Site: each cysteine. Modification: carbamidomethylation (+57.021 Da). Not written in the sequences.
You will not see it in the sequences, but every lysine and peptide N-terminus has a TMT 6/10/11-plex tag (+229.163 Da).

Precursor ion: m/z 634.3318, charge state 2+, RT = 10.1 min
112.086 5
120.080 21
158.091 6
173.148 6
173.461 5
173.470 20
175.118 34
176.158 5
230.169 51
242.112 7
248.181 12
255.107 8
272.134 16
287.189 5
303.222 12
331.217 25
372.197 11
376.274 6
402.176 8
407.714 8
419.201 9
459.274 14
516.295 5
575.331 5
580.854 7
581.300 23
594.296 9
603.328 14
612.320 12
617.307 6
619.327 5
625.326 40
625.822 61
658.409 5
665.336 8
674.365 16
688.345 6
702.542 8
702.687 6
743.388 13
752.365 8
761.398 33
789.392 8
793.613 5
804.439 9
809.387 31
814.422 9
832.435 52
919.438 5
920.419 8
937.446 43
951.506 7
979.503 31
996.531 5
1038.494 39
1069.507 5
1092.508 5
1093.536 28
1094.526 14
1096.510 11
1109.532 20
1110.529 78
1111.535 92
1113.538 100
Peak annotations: R-NH3 immonium (112.086), F immonium (120.080), y1-NH3 (158.091), y1 (175.118), whole tag (230.169), y2-NH3 (272.134), a1 (303.222), b1 (331.217), y3-NH3 (419.201), b2 (459.274), b3 (516.295), a4 (575.331), y5 (594.296), b4 (603.328), p-H2O^2+ (625.326), p-NH3^2+ (625.822), y6 (665.336), b5 (674.365), b6-H2O (743.388), y7 (752.365), b6 (761.398), a7 (804.439), y8 (809.387), b7-H2O (814.422), b7 (832.435), y9-H2O (919.438), y9-NH3 (920.419), y9 (937.446), a8 (951.506), b8 (979.503), b9 (1093.536)
Call: TQGSASAFNR (almost certain)
Elemental formula: C50[13C]4H87N16[15N]O18
Calculated mass: 1266.6520 Da
Error: -2.3 ppm
Source protein: Eukaryotic translation initiation factor 3 subunit C (NIP1, G0SFL2)
Protein positions: 811-820
Taxon: Chaetomium thermophilum
Measured neutral mass: 1266.649 Da
Stretches of unproven order: none

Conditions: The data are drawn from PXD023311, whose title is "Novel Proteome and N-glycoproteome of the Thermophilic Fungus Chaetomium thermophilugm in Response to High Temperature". Species sampled: Thermochaetoides thermophila. Sample details: strain: CGMCC 3.17990; material: mycelium; medium: CCM medium; time: 3 days growth; temperature: 30, 50 and 55 °C mixed in one TMT set; fraction: 11. The digest was prepared with trypsin. The mass spectrometer used was Q Exactive Plus, with HCD as the fragmentation method.